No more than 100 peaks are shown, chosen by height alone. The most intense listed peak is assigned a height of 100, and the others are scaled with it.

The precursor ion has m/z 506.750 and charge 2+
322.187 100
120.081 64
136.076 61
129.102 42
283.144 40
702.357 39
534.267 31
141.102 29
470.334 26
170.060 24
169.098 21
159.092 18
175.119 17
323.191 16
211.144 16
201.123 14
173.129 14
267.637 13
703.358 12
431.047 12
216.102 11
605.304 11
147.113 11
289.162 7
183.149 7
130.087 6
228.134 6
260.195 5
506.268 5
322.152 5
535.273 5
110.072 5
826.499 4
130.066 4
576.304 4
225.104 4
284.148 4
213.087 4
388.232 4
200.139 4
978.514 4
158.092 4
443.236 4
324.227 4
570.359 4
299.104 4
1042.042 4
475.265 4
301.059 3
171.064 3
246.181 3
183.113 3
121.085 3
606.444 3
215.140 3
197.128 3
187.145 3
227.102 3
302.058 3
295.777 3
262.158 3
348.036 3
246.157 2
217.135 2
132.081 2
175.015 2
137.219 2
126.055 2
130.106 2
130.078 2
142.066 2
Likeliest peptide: FYPAPDFR - 98%
Molecular formula: C50H65N11O12; Theoretical neutral mass: 1011.4814 Da; Protein match: Ribosomal protein S6 kinase beta-1 (RPS6KB1, P23443); Protein positions: 10-17; Taxon: Homo sapiens; Precursor neutral mass: 1011.485 Da
Fragment ions: 120.081 = F immonium, 121.085 = F immonium M+1, 136.076 = Y immonium, 141.102 = internal PA-CO, 158.092 = y_1-NH3, 169.098 = internal PA, 175.119 = y_1, 213.087 = internal PD, 267.637 = y_4 2+, 283.144 = a_2, 284.148 = a_2 M+1, 322.187 = y_2, 323.191 = y_2 M+1, 534.267 = y_4, 535.273 = y_4 M+1, 605.304 = y_5, 702.357 = y_6, 703.358 = y_6 M+1

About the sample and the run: Organism(s): Homo sapiens. The technique used to fragment the peptides was HCD.